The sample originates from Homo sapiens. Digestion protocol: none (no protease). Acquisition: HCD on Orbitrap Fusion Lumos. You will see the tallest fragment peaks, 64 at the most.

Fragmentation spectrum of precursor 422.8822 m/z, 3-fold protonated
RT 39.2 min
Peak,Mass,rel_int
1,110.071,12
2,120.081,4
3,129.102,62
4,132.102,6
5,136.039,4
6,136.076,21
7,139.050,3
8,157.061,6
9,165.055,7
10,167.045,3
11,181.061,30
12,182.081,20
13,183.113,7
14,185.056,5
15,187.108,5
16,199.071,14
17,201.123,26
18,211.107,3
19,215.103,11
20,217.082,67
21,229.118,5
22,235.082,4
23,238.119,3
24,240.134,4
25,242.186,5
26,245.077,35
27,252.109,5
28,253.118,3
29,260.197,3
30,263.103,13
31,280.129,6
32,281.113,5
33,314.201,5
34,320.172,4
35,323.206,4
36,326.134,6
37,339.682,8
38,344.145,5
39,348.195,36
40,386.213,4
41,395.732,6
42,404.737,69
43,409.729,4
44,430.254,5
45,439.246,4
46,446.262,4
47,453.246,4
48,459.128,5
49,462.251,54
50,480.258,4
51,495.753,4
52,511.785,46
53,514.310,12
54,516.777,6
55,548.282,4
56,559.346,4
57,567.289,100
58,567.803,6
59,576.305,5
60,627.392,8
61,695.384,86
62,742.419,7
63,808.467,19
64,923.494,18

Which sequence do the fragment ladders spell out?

The precursor at m/z 422.8822, charge 3+, has a neutral mass of 1265.625 Da.

y ions read from the C-terminal end; the starting point is water plus a proton (19.018):
y1 182.081: +163.063 = Y
y2 253.118: +71.037 = A
y4 480.258: +227.140 = a gap consistent with A + R, or L/I + N, or Q + V
y5 567.289: +87.031 = S
y6 695.384: +128.095 = K
y7 808.467: +113.083 = L/I
y8 923.494: +115.027 = D
Step from the final y ion to the whole peptide (MH+): 343.14 = residues left unassigned

Series: b; read from: N-terminus; start: a proton (1.007):
b2 245.077: +244.070 = a gap consistent with D + E, or M(+15.99) + P
b3 344.145: +99.068 = V

From these steps alone: [244.070 Da]VDLKS[227.140 Da]AY. Leu and Ile weigh the same, so both are written L.

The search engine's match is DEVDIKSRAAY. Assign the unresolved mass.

The gap of 244.070 is DE, calculated 244.070.
The gap of 227.140 is RA, calculated 227.138.
Its calculated mass is 1265.625 Da, and the precursor gives 1265.625.

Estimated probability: 0.99
Peak identities: y1 (182.081); y2 (253.118); y4 (480.258); y5 (567.289); y6 (695.384); y6^2 (348.195); y7 (808.467); y7^2 (404.737); y8 (923.494); y8^2 (462.251); y9^2 (511.785); y10^2 (576.305); b2 (245.077); b3 (344.145); y6-17^2 (339.682); y7-18^2 (395.732); y8-18^2 (453.246); b3-18 (326.134); a2 (217.082); VD-28 internal (187.108); EV-28 internal (201.123); EV-18 internal (211.107); VD internal (215.103); EV internal (229.118); IK internal (242.186); SRAA internal (386.213); imm. Y (136.076)